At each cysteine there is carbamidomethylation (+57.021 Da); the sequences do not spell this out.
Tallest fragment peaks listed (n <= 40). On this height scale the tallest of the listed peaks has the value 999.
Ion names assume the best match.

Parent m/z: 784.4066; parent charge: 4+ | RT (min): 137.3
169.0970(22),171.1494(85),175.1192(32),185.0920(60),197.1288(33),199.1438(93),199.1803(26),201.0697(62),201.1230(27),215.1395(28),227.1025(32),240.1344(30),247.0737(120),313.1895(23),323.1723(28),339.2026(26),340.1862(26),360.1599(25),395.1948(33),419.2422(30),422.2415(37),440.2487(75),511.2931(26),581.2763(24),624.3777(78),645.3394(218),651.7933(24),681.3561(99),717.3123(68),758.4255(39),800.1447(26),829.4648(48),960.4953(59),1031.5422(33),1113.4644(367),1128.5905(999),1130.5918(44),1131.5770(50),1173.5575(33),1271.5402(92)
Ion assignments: y10 (1128.5905), y5 (645.3394), b2 (247.0737), PDKV internal (440.2487), y8 (960.4953), y7 (829.4648), y6 (758.4255), y9 (1031.5422), LT-H2O internal (197.1288), y1 (175.1192), PE internal (227.1025), y3 (419.2422), LT internal (215.1395), y5++ (323.1723), IPE internal (340.1862), b3 (360.1599), AIQ internal (313.1895), PA internal (169.0970)
Peptide call: MDLTTLPDKVAIQLNDTHPAMAIPELMR (confidence 90%)
Formula: C136H228N36O42S3; Calculated mass: 3133.5974 Da; Bond coverage: 10 of 27; Observed mass: 3133.597 Da

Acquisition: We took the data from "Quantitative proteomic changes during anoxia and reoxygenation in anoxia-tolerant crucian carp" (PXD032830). Experimental condition: organism: Carassius carassius. Digestion of the proteins employed trypsin. Spectra from Q Exactive.